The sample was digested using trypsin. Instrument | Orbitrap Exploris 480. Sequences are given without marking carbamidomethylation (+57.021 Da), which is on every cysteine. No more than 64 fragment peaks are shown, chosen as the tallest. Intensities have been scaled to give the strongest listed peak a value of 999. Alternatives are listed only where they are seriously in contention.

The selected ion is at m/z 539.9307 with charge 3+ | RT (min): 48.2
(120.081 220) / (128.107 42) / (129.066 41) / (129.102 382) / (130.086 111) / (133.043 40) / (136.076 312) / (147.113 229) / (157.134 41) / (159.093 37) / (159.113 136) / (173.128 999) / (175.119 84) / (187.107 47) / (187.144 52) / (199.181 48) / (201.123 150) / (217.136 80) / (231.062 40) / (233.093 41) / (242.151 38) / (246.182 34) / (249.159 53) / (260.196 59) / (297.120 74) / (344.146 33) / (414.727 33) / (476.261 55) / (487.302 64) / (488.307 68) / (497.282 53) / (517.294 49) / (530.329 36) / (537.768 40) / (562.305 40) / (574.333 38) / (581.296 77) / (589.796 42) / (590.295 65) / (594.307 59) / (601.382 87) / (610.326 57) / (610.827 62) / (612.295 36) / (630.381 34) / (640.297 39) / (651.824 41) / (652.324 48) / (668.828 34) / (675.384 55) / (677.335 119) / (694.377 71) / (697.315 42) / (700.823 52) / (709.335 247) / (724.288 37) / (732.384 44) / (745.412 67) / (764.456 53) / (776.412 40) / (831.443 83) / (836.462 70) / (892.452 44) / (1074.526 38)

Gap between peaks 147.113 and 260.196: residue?
The interval measures 113.083 and matches leucine or isoleucine (L/I), residue mass 113.084.

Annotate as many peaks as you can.
147.11: y1+ +K
260.20: y2+ +L
581.30: y5+ +SSM(+15.99)
694.38: y6+ +I
831.44: y7+ +H
1074.53: y9+ +NE
537.77: y9++
594.31: y10++ +L
651.82: y11++ +D
709.34: y12++ +D
201.12: b2+ +SI
129.10: y1-H2O+
130.09: y1-NH3+
476.26: y4-H2O+
630.38: y6-CH4SO+
562.31: y10-CH4SO++
677.34: y12-CH4SO++
700.82: y12-NH3++
640.30: b6-H2O+
173.13: a2+
231.06: DD internal
344.15: IDD internal
652.32: y11++ isotope

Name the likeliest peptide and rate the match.
SIDDLNEHISSM(+15.99)LK, probability 0.99